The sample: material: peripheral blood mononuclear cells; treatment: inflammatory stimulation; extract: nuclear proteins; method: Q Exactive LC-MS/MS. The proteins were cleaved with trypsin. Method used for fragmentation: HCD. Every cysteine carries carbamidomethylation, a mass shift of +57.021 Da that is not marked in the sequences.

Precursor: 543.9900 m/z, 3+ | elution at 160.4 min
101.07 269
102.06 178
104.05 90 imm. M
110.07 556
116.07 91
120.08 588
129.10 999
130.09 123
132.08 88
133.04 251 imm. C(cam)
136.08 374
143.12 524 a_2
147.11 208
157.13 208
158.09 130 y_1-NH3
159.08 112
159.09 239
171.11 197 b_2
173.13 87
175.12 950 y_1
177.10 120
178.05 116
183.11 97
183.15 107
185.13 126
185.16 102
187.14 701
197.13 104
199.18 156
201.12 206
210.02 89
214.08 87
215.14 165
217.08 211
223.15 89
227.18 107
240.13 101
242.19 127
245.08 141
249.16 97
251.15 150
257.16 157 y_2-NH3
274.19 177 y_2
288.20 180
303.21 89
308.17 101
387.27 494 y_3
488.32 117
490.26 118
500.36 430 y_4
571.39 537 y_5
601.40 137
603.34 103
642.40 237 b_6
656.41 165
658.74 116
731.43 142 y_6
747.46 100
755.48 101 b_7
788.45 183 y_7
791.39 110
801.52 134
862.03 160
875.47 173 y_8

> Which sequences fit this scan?
GIIKMVLSGCAIIVR, 99%

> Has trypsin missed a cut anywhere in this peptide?
Yes, 1: after K4.

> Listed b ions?
b2, b6 and b7.

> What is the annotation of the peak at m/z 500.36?
Ion y_4 is the peak at m/z 500.36: the last 4 residues (IIVR), charge 1+.